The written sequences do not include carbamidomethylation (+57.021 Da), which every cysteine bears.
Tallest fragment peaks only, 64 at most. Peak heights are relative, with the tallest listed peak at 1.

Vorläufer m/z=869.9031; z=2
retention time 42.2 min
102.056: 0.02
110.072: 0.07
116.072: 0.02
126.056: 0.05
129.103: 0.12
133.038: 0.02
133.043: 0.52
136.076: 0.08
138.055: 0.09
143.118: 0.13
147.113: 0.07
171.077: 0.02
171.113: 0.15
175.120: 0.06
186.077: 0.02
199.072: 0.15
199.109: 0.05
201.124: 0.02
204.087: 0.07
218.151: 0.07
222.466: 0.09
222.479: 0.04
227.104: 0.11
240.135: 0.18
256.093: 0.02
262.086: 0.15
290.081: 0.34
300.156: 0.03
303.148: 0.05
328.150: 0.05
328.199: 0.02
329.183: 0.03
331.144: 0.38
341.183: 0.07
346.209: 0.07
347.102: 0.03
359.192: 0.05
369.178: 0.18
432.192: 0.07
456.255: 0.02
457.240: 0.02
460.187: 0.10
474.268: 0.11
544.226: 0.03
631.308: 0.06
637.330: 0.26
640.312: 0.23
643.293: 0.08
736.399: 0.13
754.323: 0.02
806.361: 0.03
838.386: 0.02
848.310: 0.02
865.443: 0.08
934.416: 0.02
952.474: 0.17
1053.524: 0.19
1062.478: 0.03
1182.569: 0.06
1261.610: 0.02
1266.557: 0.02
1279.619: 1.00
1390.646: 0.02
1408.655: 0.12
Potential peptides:
* GLCEPETSEVYQQAK [secure, 99%]
PTMs: only the fixed ones; Calculated monoisotopic mass: 1737.7880 Da; Intensity explained: 79%; Protein's organism: Homo sapiens; Observed mass: 1737.792 Da; Residues whose order the peaks leave open: G1-L2
Assigned peaks: y1+ +K = 147.113, y2+ +A = 218.151, y3+ +Q = 346.209, y4+ +Q = 474.268, y5+ +Y = 637.330, y6+ +V = 736.399, y7+ +E = 865.443, y8+ +S = 952.474, y9+ +T = 1053.524, y10+ +E = 1182.569, y11+ +P = 1279.619, y11++ = 640.312, y12+ +E = 1408.655, b2+ +GL = 171.113, b3+ +C = 331.144, b4+ +E = 460.187, y1-H2O+ = 129.103, y2-NH3+ = 201.124, y3-H2O+ = 328.199, y3-NH3+ = 329.183, y4-H2O+ = 456.255, y4-NH3+ = 457.240, y11-H2O+ = 1261.610, y11-H2O++ = 631.308, y12-H2O+ = 1390.646, a2+ = 143.118, a3+ = 303.148, a4+ = 432.192, int(EP-CO) = 199.109, int(EP) = 227.104, int(CE-CO) = 262.086, int(CE) = 290.081, int(PET) = 328.150, int(PETSE) = 544.226, int(PETSEV) = 643.293, imm E = 102.056, imm C(cam) = 133.043, imm Y = 136.076

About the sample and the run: Organism: Homo sapiens. Experimental condition: material: bladder tissue; method: LC-MS/MS, Q Exactive HF. Ions fragmented via HCD.